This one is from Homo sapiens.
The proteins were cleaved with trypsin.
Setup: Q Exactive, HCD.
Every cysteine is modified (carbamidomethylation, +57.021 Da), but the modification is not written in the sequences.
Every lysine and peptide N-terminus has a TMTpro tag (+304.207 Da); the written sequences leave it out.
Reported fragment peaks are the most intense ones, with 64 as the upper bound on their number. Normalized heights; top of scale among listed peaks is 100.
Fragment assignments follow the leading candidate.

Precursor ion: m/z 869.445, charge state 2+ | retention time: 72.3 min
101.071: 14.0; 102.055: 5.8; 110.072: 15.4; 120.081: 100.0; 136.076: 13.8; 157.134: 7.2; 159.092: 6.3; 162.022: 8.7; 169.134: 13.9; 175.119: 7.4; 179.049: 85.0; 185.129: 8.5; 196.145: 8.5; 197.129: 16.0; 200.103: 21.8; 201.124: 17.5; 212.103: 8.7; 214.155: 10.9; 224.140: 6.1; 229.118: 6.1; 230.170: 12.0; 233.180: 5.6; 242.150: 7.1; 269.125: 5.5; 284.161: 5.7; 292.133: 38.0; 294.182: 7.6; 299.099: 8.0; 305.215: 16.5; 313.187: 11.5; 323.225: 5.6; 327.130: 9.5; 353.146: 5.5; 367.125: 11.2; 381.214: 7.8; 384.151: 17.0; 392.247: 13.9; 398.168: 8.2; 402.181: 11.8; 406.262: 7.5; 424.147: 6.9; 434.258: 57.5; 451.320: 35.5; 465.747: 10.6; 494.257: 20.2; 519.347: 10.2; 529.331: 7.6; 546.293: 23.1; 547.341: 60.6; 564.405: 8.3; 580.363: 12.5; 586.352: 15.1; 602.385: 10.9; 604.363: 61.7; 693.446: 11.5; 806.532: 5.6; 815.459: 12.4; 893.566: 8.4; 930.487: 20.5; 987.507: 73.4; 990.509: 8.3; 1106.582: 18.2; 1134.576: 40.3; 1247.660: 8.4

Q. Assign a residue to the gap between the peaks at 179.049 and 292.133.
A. Observed difference: 113.084. Matching residue: leucine or isoleucine (L/I). Residue mass: 113.084.

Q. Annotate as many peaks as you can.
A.
179.049,y1
292.133,y2
434.258,b1
547.341,b2
604.363,b3
815.459,b5
930.487,b6
987.507,b7
1134.576,b8
1247.660,b9
402.181,y3-H2O
529.331,b2-H2O
586.352,b3-H2O
406.262,a1
519.347,a2
1106.582,a8
157.134,LA-CO internal
185.129,LA internal
200.103,AQ internal
212.103,PN internal
214.155,QL-CO internal
242.150,QL internal
269.125,GPN internal
313.187,LAQ internal
327.130,PND internal
384.151,GPND internal
101.071,immonium Q
102.055,immonium E
120.081,immonium F
305.215,intact tag

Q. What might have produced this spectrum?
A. EIGPNDGFLAQLC
Estimated confidence: high

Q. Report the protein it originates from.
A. Dual specificity protein phosphatase 3 (DUSP3, P51452), residues 159 to 171.

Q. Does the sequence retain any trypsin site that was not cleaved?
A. No.

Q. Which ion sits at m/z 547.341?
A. What appears at m/z 547.341 is b2, namely the first 2 residues (EI), charge 1+.